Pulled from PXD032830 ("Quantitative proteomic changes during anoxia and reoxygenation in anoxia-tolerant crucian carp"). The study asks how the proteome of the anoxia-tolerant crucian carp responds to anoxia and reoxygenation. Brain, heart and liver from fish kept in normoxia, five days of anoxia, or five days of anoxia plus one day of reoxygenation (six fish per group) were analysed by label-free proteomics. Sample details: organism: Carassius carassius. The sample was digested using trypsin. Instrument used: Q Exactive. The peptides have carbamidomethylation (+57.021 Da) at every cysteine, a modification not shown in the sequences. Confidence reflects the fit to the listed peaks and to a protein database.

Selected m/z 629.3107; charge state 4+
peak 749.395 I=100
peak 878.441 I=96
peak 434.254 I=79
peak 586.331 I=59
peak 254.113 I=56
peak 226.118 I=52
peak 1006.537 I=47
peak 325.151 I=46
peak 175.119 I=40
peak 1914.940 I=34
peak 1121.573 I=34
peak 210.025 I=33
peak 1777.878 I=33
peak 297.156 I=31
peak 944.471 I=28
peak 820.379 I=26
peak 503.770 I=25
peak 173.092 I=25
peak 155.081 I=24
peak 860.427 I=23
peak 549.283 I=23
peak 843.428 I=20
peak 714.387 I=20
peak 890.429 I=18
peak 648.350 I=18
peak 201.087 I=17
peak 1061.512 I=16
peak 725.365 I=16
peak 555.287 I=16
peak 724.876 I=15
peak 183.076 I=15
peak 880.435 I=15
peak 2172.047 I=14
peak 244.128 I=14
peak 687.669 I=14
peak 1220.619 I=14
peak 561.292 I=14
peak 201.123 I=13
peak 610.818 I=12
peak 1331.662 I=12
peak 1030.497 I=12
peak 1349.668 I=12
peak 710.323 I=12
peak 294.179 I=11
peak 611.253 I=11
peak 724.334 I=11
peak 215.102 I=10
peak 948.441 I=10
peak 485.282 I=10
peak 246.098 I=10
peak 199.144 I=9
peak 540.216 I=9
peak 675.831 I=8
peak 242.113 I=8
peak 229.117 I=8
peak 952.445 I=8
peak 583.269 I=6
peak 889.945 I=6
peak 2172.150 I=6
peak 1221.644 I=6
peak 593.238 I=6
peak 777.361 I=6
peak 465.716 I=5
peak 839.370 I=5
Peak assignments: 749.395 is y6; 878.441 is y7; 434.254 is y3; 254.113 is b3-H2O; 1006.537 is y8; 325.151 is b4-H2O; 175.119 is y1; 1914.940 is y17; 1121.573 is y9; 1777.878 is y16; 503.770 is y8(2+); 173.092 is a2; 860.427 is y7-H2O; 549.283 is y4; 648.350 is y5; 201.087 is b2; 724.876 is y12(2+); 183.076 is b2-H2O; 880.435 is y16-H2O(2+); 2172.047 is y20; 244.128 is a3; 1220.619 is y10; 561.292 is y9(2+); 201.123 is TV internal; 610.818 is y10(2+); 1331.662 is y11-H2O; 1349.668 is y11; 215.102 is VD internal; 229.117 is VE internal
Proposed peptides:
- EAAALGSHGNSAVEVDKETVDKMR [0.99]
PTMs: none | Chemical formula: C103H172N32O39S | Cleavages seen: 15 of 23 | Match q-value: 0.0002 | Precursor neutral mass: 2513.214 Da